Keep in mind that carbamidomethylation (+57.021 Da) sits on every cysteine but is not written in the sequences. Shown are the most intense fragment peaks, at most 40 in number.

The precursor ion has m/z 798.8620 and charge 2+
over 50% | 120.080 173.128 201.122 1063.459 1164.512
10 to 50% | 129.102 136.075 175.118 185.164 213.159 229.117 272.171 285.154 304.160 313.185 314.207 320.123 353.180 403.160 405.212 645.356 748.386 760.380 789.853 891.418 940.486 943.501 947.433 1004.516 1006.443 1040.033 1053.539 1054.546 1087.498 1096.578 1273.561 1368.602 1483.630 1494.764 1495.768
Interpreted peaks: y1+ +R 175.118; y2+ +E 304.160; y5+ +ELV 645.356; y6+ +D 760.380; y7+ +M 891.418; y8+ +D 1006.443; y9+ +G 1063.459; y10+ +T 1164.512; y12+ +GF 1368.602; y13+ +N(+0.98) 1483.630; b2+ +IN(+0.98) 229.117; a2+ 201.122; precursor-H2O++ 789.853; internal-LV-CO 185.164; internal-LV 213.159; internal-N(+0.98)GF 320.123; Imm-F 120.080
Call: IN(+0.98)GFTGDMDELVER
Confidence in the match: 0.99
PTMs: deamidation on N2 | Formula: C67H105N17O26S | Mass error: -2.7 ppm | Bond coverage: 10 of 13 | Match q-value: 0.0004 | Neutral mass: 1595.709 Da | Order not shown by the fragments: G3-F4, E10-V12

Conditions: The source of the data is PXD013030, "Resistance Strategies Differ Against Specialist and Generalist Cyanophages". The sample: organism: Synechococcus; treatment: cyanophage infection. Protease for the digest: trypsin. Mass spectrometer: Q Exactive. Fragmentation method: HCD.